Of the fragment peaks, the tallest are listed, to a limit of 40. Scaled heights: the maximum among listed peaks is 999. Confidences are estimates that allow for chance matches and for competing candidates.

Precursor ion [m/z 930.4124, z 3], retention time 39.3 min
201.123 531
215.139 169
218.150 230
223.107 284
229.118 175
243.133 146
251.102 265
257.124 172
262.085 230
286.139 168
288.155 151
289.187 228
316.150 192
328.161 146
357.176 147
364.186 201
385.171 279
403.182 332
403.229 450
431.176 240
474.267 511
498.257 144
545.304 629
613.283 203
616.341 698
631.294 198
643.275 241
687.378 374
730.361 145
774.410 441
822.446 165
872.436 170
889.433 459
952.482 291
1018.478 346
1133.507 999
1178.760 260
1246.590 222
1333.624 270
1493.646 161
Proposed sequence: SLSDIDVAAYTC(+57.02)C(+57.02)SIDEDSAAAANAAK
Assignment confidence: 0.99
Lower-ranked matches: none found
Modifications: carbamidomethylation on C12 and carbamidomethylation on C13; Monoisotopic mass: 2788.2168 Da; Precursor error: -0.5 ppm; Explained intensity: 83%; Bond coverage: 20 of 26; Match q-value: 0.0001; Source protein: 5,10-methylenetetrahydromethanopterin reductase (mer, O27784); Protein positions: 195-221; Order taken from the database: S1-L2, I5-D6, Y10-C12, A26-K27
Peak identities: 218.150 y2, 289.187 y3, 403.229 y4, 474.267 y5, 545.304 y6, 616.341 y7, 687.378 y8, 774.410 y9, 889.433 y10, 1018.478 y11, 1133.507 y12, 1246.590 y13, 1333.624 y14, 1493.646 y15, 201.123 b2, 288.155 b3, 403.182 b4, 631.294 b6, 730.361 b7, 872.436 b9, 385.171 b4-H2O, 498.257 b5-H2O, 613.283 b6-H2O, 229.118 DI internal, 257.124 AAN internal, 262.085 TC(+57.02) internal, 286.139 DVA internal, 316.150 LSD internal, 328.161 AAAN internal, 357.176 DVAA internal, 431.176 SDID internal

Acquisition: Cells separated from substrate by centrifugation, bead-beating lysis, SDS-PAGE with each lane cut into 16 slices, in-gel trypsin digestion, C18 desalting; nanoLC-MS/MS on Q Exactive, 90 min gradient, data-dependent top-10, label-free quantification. The protein sample was treated with trypsin for digestion. How were the spectra acquired? On Q Exactive, using HCD.